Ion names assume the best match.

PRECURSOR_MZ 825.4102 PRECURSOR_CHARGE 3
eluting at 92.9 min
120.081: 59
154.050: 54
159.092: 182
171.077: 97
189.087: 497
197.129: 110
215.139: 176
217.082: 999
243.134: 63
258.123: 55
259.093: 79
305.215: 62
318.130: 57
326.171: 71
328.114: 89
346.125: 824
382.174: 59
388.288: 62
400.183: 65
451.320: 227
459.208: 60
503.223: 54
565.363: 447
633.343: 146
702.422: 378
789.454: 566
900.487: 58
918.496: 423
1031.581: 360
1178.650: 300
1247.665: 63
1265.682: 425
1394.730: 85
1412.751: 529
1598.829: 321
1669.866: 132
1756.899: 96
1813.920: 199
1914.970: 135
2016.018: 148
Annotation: 120.081 -> immonium F, 159.092 -> immonium W, 189.087 -> a2, 197.129 -> int(IT-H2O), 215.139 -> int(IT), 217.082 -> b2, 243.134 -> int(EI), 258.123 -> int(AW), 259.093 -> int(EE), 305.215 -> cleaved tag, 318.130 -> a3, 328.114 -> b3-H2O, 346.125 -> b3, 382.174 -> int(FSF), 451.320 -> y1, 459.208 -> b4, 565.363 -> y2, 633.343 -> y8²⁺, 702.422 -> y3, 789.454 -> y4, 900.487 -> y5-H2O, 918.496 -> y5, 1031.581 -> y6, 1178.650 -> y7, 1247.665 -> y8-H2O, 1265.682 -> y8, 1394.730 -> y9-H2O, 1412.751 -> y9, 1598.829 -> y10, 1669.866 -> y11, 1756.899 -> y12, 1813.920 -> y13, 1914.970 -> y14, 2016.018 -> y15
Interpretation: SEEITTGSAWFSFLESHNK(tmtpro), near certain, 99%
Mods: a TMTpro tag on K19 | Mass error: +0.1 ppm | Explained intensity: 95% | Species: Rattus norvegicus

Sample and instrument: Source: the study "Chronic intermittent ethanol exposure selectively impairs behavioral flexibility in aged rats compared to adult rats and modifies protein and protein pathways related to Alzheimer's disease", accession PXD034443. The sample analysed here came from Rattus norvegicus. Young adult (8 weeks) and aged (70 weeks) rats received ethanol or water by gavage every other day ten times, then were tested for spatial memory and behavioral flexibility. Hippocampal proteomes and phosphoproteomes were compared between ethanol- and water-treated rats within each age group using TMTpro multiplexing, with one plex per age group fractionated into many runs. Experimental condition: material: hippocampus; time: young adult (8 weeks old at start); tmt mix: ethanol gavage and water gavage rats; fraction: 1. The peptides result from digestion with trypsin. Analysis was carried out on Q Exactive HF.